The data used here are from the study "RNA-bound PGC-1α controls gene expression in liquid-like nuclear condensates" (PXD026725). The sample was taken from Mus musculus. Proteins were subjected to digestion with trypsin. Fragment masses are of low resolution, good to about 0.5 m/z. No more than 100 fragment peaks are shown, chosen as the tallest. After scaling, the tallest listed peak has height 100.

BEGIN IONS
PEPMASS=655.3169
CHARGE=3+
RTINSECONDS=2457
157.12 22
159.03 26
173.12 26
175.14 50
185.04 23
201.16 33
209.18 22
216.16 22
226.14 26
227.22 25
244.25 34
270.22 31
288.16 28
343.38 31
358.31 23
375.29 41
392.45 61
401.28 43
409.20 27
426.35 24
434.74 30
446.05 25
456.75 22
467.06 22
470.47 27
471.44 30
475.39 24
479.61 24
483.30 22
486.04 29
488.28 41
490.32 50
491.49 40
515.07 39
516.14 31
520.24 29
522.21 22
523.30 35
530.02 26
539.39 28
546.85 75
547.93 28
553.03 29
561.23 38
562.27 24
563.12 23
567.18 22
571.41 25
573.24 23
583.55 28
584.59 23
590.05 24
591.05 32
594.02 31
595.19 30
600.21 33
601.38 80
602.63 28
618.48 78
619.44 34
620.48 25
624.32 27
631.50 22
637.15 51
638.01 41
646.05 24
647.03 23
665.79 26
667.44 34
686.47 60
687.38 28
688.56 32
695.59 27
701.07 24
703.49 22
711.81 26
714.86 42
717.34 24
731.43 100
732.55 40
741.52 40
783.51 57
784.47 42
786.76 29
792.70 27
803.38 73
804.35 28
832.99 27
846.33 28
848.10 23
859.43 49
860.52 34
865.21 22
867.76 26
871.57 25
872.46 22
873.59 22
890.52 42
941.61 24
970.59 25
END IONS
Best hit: REDSLSDSSQQLQDSLR (99%)
PTMs: none
Calculated mass: 1962.9243 Da
Mass error: +2.3 ppm
Intensity explained: 29%
Bond coverage: 12 of 16
What each peak is: 731.43 is y6+; 601.38 is b5+; 618.48 is y5+; 803.38 is b7+; 175.14 is y1+; 490.32 is y4+; 859.43 is y7+; 401.28 is b3+; 890.52 is b8+; 488.28 is b4+; 375.29 is y3+; 732.55 is y6+ 13C; 619.44 is y5+ 13C; 860.52 is y7+ 13C; 201.16 is b3++; 270.22 is y2-H2O+; 804.35 is b7+ 13C; 288.16 is y2+; 446.05 is b8++; 358.31 is y3-NH3+; 157.12 is y1-H2O+